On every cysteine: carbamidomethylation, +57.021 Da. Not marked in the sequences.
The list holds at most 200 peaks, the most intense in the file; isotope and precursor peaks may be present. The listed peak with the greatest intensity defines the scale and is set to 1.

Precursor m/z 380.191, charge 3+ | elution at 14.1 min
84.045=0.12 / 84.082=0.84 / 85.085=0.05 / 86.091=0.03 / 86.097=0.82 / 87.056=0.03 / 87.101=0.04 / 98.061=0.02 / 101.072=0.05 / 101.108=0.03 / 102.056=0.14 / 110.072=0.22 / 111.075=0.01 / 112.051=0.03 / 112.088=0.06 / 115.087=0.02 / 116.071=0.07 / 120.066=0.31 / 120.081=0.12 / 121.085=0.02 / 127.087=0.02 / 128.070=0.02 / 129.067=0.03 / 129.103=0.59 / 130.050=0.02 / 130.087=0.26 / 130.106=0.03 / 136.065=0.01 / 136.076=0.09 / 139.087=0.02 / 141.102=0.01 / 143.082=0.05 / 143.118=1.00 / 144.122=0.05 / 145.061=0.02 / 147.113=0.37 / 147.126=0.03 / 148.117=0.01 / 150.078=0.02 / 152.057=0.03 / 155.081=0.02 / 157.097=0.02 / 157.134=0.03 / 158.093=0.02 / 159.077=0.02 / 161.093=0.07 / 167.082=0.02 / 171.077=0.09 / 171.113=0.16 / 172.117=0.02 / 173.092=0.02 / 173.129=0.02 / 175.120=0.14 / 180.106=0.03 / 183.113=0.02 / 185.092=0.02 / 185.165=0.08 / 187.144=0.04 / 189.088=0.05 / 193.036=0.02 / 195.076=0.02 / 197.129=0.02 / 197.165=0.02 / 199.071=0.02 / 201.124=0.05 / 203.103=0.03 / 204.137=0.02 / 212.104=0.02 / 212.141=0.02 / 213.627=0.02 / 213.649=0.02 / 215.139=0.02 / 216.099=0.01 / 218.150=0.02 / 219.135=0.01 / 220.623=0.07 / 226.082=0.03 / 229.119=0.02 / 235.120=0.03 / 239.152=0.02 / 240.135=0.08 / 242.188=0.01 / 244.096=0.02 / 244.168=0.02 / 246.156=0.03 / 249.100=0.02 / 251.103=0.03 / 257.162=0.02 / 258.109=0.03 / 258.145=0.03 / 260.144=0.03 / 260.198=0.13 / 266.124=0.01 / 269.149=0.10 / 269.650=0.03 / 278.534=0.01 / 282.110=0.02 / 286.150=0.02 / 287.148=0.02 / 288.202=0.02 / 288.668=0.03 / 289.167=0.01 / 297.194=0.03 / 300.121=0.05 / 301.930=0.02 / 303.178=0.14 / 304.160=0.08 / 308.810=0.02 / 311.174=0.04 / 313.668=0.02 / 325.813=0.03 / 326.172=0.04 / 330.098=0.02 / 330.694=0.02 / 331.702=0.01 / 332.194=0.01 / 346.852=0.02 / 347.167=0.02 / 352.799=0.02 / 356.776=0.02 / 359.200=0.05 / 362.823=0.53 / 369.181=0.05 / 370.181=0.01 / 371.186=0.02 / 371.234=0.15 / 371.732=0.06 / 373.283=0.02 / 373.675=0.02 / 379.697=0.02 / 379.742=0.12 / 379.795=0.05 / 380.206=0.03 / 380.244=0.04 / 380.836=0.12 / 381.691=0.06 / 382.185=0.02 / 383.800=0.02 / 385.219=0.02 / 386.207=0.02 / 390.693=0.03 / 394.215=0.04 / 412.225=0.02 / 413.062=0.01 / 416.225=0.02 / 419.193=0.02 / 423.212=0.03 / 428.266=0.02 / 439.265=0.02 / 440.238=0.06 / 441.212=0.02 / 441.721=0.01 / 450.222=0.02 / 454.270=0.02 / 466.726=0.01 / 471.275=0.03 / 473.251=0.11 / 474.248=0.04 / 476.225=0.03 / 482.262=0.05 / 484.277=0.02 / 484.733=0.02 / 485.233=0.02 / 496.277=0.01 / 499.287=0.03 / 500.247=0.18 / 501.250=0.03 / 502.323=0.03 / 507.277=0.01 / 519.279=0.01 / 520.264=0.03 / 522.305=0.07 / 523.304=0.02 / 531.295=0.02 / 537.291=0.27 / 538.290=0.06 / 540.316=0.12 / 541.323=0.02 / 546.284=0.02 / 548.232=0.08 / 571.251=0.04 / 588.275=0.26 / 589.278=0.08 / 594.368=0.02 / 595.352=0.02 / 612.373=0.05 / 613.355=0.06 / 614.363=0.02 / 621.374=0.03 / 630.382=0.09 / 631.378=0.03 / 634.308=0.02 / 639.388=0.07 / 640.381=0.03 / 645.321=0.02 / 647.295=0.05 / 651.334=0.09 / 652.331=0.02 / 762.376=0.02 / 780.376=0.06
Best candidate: GLSTENPHGAR, high, 99%
Modified residues: none; Monoisotopic mass: 1137.5527 Da; Matched intensity: 33%; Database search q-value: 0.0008; Protein: Tetratricopeptide repeat protein 4 (TTC4, O95801); Taxon: Homo sapiens; Neutral mass: 1137.551 Da
Peak identities: 84.05 is E-H2O immonium, 86.10 is L/I immonium, 87.06 is N immonium, 87.10 is L/I immonium 13C, 102.06 is E immonium, 110.07 is H immonium, 111.08 is H immonium 13C, 112.09 is R-NH3 immonium, 143.12 is a2, 144.12 is a2 13C, 158.09 is y1-NH3, 171.11 is b2, 172.12 is b2 13C, 175.12 is y1, 220.62 is y4²⁺, 240.14 is b3-H2O, 246.16 is y2, 258.15 is b3, 266.12 is int HGA, 269.15 is y5²⁺, 269.65 is y5²⁺ 13C, 286.15 is y3-NH3, 303.18 is y3, 326.17 is y6²⁺, 390.69 is y7²⁺, 423.21 is y4-NH3, 440.24 is y4, 441.21 is y8²⁺, 484.73 is y9²⁺, 485.23 is y9²⁺ 13C, 520.26 is y5-NH3, 537.29 is y5, 538.29 is y5 13C, 634.31 is y6-NH3, 651.33 is y6, 652.33 is y6 13C, 780.38 is y7

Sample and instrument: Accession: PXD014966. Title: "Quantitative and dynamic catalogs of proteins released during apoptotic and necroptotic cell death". Organism: Homo sapiens. Recorded for this sample: time: 3 h; method: label-free. The sample was digested using trypsin. Fragmentation = HCD.